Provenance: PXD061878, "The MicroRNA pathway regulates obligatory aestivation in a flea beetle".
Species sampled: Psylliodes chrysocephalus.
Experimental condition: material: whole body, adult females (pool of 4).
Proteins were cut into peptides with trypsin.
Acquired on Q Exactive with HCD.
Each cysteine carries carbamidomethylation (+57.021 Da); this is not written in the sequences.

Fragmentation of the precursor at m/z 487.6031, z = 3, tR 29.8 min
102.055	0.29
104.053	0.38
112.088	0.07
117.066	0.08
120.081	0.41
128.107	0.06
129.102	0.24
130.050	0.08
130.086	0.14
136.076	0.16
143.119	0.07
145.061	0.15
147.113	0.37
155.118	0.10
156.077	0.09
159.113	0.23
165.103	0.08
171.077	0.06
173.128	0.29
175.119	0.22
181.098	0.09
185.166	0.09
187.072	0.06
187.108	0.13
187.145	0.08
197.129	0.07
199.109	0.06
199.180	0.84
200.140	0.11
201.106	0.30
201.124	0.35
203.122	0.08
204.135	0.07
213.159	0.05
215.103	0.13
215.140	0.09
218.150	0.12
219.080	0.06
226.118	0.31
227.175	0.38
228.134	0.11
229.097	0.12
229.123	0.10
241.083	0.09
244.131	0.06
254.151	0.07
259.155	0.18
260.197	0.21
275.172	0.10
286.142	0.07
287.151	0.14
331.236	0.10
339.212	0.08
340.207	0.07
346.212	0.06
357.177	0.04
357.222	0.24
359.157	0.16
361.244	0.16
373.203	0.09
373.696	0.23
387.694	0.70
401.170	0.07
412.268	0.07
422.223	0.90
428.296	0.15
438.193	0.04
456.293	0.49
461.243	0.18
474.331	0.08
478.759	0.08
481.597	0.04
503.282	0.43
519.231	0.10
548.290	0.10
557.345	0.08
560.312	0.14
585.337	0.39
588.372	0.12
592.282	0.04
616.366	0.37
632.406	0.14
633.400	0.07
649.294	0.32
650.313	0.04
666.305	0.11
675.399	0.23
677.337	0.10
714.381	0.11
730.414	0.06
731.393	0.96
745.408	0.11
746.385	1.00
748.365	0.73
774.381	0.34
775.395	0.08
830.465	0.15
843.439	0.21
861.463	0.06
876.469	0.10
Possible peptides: {"RVTVEEDGTITIK": "99%"}
Modifications: none
Elemental formula: C62H109N17O23
Precursor mass error: -0.5 ppm
Taxon: Psylliodes chrysocephalus
Neutral mass: 1459.787 Da
Residues the ladder does not order: R1-T3, G8-T9
Peak assignments: y(1) 147.113; y(2) 260.197; y(3) 361.244; y(4) 474.331; y(6) 632.406; y(8) 876.469; b(3) 357.222; b(4) 456.293; b(5) 585.337; b(6) 714.381; y(1)-H2O 129.102; y(1)-NH3 130.086; b(2)-NH3^2 120.081; b(3)-H2O 339.212; a(4) 428.296; a(5) 557.345; precursor-H2O^3 481.597; imm(E) 102.055; imm(R-NH3) 112.088
Apparently also in the isolation window: GSVDIGDIAK (2+), giving b(2) 145.061; y(2) 218.150; b(3) 244.131; y(3) 331.236; b(4) 359.157; y(5) 503.282; y(6) 616.366; y(7) 731.393; y(8) 830.465